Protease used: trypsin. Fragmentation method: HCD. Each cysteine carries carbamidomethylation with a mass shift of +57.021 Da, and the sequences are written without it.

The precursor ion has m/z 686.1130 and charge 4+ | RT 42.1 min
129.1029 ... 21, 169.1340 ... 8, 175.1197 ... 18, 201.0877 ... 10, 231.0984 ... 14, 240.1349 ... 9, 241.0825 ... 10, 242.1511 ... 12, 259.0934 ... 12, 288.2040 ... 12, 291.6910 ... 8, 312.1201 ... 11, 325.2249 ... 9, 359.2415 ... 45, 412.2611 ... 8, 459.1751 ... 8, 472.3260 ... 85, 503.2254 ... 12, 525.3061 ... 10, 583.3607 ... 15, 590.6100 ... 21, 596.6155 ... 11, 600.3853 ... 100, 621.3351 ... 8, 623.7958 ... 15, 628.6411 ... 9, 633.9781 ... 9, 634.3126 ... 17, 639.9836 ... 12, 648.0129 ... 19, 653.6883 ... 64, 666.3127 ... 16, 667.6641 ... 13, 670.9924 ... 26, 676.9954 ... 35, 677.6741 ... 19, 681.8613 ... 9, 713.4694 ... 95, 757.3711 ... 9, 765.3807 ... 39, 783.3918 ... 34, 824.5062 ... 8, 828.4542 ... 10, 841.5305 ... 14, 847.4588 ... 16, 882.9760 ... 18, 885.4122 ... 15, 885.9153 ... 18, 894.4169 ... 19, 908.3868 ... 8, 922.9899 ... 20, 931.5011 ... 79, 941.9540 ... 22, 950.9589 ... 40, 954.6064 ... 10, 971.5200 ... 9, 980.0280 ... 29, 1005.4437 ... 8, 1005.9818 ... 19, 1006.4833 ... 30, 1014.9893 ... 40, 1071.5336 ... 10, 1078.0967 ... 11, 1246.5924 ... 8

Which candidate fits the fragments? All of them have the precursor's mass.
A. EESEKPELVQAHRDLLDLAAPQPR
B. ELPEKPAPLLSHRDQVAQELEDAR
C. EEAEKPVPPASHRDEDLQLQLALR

Select C (EEAEKPVPPASHRDEDLQLQLALR).

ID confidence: 99%
Identified fragments: 175.12 = y1, 201.09 = int. EA, 231.10 = a2, 241.08 = b2-18, 242.15 = int. LQ, 259.09 = b2, 288.20 = y2, 312.12 = b3-18, 325.22 = int. KPV, 359.24 = y3, 459.18 = b4, 472.33 = y4, 583.36 = y5-17, 596.62 = b16(3+), 600.39 = y5, 621.34 = y16(3+), 634.31 = b17(3+), 653.69 = y17(3+), 666.31 = b6-18, 677.00 = b18(3+), 681.86 = parent-17(4+), 713.47 = y6, 757.37 = b20(3+), 765.38 = b7-18, 783.39 = b7, 824.51 = y7-17, 828.45 = y22(3+), 841.53 = y7, 847.46 = y14(2+), 882.98 = y15(2+), 885.41 = b16-18(2+), 885.92 = b16-18(2+) iso1, 894.42 = b16(2+), 922.99 = y16-17(2+), 931.50 = y16(2+), 941.95 = b17-18(2+), 950.96 = b17(2+), 954.61 = y8, 971.52 = y17-17(2+), 980.03 = y17(2+), 1005.98 = b18-18(2+), 1006.48 = b18-17(2+), 1014.99 = b18(2+), 1071.53 = b19(2+), 1078.10 = y19(2+)